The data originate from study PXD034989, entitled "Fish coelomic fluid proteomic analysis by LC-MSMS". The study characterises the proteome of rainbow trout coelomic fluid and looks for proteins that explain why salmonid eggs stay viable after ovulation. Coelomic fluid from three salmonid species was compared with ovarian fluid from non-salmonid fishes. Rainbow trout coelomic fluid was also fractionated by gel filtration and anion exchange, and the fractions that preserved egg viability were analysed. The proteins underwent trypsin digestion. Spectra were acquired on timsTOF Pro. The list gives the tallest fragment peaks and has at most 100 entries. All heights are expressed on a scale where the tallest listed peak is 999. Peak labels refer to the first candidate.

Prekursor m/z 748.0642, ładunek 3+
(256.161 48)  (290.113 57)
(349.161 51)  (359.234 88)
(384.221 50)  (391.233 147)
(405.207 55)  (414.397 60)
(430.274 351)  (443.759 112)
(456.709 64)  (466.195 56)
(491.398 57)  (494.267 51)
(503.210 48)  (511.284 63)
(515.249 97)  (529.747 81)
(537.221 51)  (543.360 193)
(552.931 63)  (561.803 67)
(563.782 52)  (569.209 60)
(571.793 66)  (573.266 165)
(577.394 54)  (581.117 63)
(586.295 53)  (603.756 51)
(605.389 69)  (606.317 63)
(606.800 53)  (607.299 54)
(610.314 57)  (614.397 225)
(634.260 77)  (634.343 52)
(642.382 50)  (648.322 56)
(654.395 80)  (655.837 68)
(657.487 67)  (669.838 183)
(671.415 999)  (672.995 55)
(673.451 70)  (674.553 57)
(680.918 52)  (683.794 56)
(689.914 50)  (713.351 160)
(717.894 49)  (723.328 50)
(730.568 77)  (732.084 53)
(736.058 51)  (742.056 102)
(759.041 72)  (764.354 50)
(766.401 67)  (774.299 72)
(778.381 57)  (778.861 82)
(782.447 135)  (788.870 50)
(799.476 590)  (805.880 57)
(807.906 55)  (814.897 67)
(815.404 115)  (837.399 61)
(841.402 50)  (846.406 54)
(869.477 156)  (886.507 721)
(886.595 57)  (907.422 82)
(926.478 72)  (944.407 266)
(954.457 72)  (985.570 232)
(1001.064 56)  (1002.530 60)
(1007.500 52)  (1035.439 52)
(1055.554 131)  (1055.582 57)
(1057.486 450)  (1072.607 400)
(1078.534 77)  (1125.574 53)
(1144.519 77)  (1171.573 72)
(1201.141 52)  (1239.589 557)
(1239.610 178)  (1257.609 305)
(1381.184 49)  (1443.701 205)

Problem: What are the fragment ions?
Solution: 359.234 is y3 +ALR, 430.274 is y4 +A, 543.360 is y5 +I, 614.397 is y6 +A, 671.415 is y7 +G, 799.476 is y8 +Q, 886.507 is y9 +S, 443.759 is y9(2+), 985.570 is y10 +V, 1072.607 is y11 +S, 405.207 is b4, 944.407 is b9, 1057.486 is b10 +L, 1257.609 is b12 +LS, 1443.701 is b14 +VS, 814.897 is b16(2+) +QG, 654.395 is y7-NH3, 782.447 is y8-NH3, 869.477 is y9-NH3, 1055.582 is y11-NH3, 1002.530 is y20-H2O(2+), 573.266 is b6-H2O, 1239.610 is b12-H2O, 669.838 is b13-H2O(2+), 713.351 is b14-H2O(2+), 805.880 is b16-H2O(2+), 841.402 is b17-H2O(2+), 742.056 is parent-H2O(3+), 815.404 is b16(2+)+i

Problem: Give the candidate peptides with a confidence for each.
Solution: YGLAADHSELLSVSQGAIAALR
Confidence in the match: confident

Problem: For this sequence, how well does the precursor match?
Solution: Error -2.0 ppm vs. calculated m/z 748.0657.

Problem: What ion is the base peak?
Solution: Peak m/z 671.415 -> y7: the last 7 residues (GAIAALR), charge 1+.

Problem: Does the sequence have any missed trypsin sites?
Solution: No site was missed.